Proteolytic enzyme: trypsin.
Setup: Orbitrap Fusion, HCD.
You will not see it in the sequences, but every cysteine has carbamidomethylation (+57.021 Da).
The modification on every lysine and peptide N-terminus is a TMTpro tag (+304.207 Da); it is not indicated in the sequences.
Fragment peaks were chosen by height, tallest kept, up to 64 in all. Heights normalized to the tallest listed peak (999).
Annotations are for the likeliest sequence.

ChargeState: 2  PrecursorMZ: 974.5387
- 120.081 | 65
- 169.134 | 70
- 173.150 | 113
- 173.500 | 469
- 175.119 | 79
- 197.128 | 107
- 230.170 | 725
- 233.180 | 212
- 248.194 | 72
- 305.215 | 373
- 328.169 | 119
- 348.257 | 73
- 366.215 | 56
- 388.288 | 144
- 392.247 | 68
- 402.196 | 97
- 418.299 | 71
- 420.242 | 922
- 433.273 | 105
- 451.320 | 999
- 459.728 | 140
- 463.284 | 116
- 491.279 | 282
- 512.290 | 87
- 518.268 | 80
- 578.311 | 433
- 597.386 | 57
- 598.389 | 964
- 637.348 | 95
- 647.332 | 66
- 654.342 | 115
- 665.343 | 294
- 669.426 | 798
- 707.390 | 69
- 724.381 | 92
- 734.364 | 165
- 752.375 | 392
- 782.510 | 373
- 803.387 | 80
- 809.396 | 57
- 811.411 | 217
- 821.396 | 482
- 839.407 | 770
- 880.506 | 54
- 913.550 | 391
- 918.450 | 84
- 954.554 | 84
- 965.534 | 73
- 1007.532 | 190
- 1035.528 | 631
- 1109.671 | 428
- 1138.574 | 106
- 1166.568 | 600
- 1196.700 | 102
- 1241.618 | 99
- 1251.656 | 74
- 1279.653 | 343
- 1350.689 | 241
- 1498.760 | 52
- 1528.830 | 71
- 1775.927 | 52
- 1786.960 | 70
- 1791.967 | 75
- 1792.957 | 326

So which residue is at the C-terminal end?
It is lysine (K).

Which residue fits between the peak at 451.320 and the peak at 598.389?
The spacing of 147.069 matches phenylalanine (F), whose residue mass is 147.068.

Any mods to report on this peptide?
No modifications to list.

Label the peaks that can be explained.
451.320 y1 +K | 598.389 y2 +F | 669.426 y3 +A | 782.510 y4 +L | 913.550 y5 +M | 1109.671 y7 +PV | 1196.700 y8 +S | 1528.830 y12 | 420.242 b1 +D | 491.279 b2 +A | 578.311 b3 +S | 665.343 b4 +S | 752.375 b5 +S | 839.407 b6 +S | 1035.528 b8 +PV | 1166.568 b9 +M | 1279.653 b10 +L | 1350.689 b11 +A | 647.332 b4-H2O | 734.364 b5-H2O | 821.396 b6-H2O | 918.450 b7-H2O | 392.247 a1 | 463.284 a2 | 637.348 a4 | 724.381 a5 | 811.411 a6 | 1007.532 a8 | 1138.574 a9 | 1251.656 a10 | 965.534 precursor-H2O^2+ | 169.134 internal-PV-CO | 197.128 internal-PV | 328.169 internal-PVM | 512.290 internal-PVMLA | 120.081 immonium F | 305.215 whole tag

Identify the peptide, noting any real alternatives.
DASSSSPVMLAFK
Confidence: confident, 99%

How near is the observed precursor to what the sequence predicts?
Expected m/z 974.5389; deviation -0.2 ppm.

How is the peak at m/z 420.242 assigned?
m/z 420.242 is identified as b1, representing the first residue (D), charge 1+.

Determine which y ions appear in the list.
y1, y2, y3, y4, y5, y7, y8 and y12.

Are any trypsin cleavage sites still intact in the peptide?
No missed cleavages.